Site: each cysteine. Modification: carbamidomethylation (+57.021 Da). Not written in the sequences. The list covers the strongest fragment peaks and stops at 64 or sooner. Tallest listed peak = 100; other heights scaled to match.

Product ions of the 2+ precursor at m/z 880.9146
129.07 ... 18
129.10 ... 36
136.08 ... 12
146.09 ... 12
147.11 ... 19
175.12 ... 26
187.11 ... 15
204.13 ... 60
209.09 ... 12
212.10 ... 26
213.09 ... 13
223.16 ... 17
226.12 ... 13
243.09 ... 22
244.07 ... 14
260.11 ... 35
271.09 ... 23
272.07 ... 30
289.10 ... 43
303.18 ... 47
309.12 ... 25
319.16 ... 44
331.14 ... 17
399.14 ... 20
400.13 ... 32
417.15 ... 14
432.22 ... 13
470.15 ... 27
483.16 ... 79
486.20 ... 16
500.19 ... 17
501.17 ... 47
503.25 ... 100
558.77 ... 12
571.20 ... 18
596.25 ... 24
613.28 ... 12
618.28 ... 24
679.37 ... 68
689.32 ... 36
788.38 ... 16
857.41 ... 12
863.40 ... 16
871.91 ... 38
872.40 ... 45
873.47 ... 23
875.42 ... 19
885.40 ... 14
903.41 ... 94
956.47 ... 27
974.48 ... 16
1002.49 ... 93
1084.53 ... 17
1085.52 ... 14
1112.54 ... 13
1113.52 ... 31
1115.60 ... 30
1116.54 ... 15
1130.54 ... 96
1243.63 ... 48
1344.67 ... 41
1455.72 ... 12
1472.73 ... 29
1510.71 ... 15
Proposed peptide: QCQTLQVS[Formyl]VADAEQR
Match confidence: 0.90
Mods: formylation on S8
Mass error: -0.7 ppm
Explained intensity: 55%
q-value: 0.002
Order not fixed by the main ion series: Q1-C2
Fragment matches: y4 503.25, y10 1130.54, y8 903.41, y9 1002.49, y11 1243.63, b4-NH3 501.17, y2 303.18, precursor-NH3(2+) 872.40, b2 289.10, y12 1344.67, precursor-H2O(2+) 871.91, y6 689.32, b3-NH3 400.13, y10-NH3 1113.52, b2-NH3 272.07, y13 1472.73, y1 175.12, y5 618.28, b2-H2O 271.09, b3-H2O 399.14, b4-H2O 500.19, y7 788.38, b3 417.15, y8-H2O 885.40, y3 432.22, y10-H2O 1112.54, b5-H2O 613.28, y13-NH3 1455.72

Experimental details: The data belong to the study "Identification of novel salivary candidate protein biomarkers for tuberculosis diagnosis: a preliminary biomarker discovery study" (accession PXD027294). Organism: Homo sapiens. Recorded for this sample: material: saliva. Proteins were cut into peptides with trypsin. Instrument used: Q Exactive. Fragmentation used: HCD.